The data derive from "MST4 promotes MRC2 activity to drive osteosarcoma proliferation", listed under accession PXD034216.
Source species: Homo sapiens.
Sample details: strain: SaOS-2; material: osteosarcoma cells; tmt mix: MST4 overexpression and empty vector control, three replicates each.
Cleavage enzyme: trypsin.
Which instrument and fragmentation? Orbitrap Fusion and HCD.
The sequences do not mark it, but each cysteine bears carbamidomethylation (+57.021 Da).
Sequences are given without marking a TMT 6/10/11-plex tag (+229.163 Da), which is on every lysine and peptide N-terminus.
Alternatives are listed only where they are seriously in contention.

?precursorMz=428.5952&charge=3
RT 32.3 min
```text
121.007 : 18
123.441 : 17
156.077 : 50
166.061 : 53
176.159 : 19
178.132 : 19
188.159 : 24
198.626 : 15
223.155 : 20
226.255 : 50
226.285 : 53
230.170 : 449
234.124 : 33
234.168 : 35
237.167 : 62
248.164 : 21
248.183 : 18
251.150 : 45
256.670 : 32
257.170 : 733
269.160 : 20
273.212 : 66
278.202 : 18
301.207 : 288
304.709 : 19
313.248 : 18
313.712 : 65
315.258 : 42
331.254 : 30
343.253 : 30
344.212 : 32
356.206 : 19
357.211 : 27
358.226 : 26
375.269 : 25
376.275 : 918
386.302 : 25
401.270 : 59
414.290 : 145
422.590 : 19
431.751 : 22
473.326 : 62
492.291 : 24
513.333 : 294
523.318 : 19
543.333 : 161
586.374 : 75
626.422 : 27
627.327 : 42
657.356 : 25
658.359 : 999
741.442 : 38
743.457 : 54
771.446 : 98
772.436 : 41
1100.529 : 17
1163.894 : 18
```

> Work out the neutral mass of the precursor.
With 1.00728 as the proton mass, (m/z − 1.00728) × 3 = 1282.764 Da.

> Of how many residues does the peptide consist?
Its length is 7 residues.

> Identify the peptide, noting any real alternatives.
{"ALEDLHK": "99%"}

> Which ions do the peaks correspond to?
{"int. LH-CO": 223.155, "tag ion": 230.170, "int. LH": 251.150, "y2 2+": 257.170, "a1": 273.212, "b1": 301.207, "y3 2+": 313.712, "y1": 376.275, "b2": 414.290, "parent-H2O 3+": 422.590, "y6 2+": 492.291, "y2": 513.333, "b3": 543.333, "y3": 626.422, "b4": 658.359, "y4": 741.442, "b5": 771.446}

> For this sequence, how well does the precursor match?
The m/z should be 428.5956 in theory, so the error is -1.0 ppm.

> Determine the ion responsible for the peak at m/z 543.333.
The ion at m/z 543.333 is b3, corresponding to the first 3 residues (ALE), charge 1+.